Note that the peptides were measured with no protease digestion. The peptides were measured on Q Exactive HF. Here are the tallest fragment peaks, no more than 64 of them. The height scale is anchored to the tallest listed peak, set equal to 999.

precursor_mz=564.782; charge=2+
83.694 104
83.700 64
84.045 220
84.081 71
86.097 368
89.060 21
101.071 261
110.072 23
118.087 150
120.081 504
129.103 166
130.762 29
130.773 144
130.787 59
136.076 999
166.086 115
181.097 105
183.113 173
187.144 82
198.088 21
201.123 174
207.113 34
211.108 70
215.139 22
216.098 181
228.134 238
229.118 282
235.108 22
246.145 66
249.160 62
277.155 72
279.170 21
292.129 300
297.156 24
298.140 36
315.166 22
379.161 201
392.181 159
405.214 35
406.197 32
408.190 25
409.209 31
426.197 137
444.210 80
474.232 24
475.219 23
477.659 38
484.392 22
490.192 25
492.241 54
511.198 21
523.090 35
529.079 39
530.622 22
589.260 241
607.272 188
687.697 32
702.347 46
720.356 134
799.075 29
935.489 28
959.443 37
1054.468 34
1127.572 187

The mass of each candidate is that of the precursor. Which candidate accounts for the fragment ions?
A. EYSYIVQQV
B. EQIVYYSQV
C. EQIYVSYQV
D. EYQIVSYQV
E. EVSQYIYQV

Answer: E
Matching b and y ions: 2 for A, 2 for B, 4 for C, 4 for D and 7 for E.

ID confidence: almost certain, 99%
Annotation: [(84.045, "imm(E-H2O)"), (86.097, "imm(L/I)"), (101.071, "imm(Q)"), (118.087, "y1+"), (136.076, "imm(Y)"), (198.088, "int. SQ-H2O"), (201.123, "a2+"), (211.108, "b2-H2O+"), (216.098, "int. SQ"), (228.134, "y2-H2O+"), (229.118, "b2+"), (246.145, "y2+"), (249.160, "int. YI-CO"), (277.155, "int. YI"), (292.129, "int. QY"), (297.156, "int. VSQ-H2O"), (298.140, "b3-H2O+"), (315.166, "int. VSQ"), (379.161, "int. SQY"), (392.181, "y3-NH3+"), (405.214, "int. QYI"), (409.209, "y3+"), (426.197, "b4-H2O+"), (444.210, "b4+"), (589.260, "b5-H2O+"), (607.272, "b5+"), (702.347, "b6-H2O+"), (720.356, "b6+")]